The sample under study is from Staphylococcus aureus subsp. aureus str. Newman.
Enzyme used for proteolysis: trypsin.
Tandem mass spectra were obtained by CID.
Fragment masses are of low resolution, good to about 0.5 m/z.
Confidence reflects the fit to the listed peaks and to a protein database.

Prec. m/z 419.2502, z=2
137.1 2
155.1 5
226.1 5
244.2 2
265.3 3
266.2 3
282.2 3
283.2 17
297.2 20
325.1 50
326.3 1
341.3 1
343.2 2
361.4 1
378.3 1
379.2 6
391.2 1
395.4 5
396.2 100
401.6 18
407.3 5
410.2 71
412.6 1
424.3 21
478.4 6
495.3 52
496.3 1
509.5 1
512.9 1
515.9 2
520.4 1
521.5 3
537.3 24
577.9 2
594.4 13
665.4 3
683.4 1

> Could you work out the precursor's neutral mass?
Computed: 836.486 Da. Method: (m/z − 1.00728) × 2.

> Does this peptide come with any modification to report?
Yes. To report: a heavy SILAC label on K7.

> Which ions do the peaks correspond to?
155.1  y1 +K(+8.01)
283.2  y2 +Q
396.2  y3 +L
495.3  y4 +V
594.4  y5 +V
683.4  b6
265.3  y2-H2O
266.2  y2-NH3
379.2  y3-NH3
478.4  y4-NH3
226.1  b2-H2O
325.1  b3-H2O
424.3  b4-H2O
537.3  b5-H2O
665.4  b6-H2O
410.2  precursor-H2O++
496.3  y4 isotope

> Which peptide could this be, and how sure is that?
ENVVLQK(+8.01)
Estimated confidence: almost certain, 99%

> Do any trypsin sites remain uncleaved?
None were missed.

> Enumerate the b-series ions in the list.
b6.

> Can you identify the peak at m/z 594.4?
m/z 594.4, ion y5, the last 5 residues (VVLQK), charge 1+.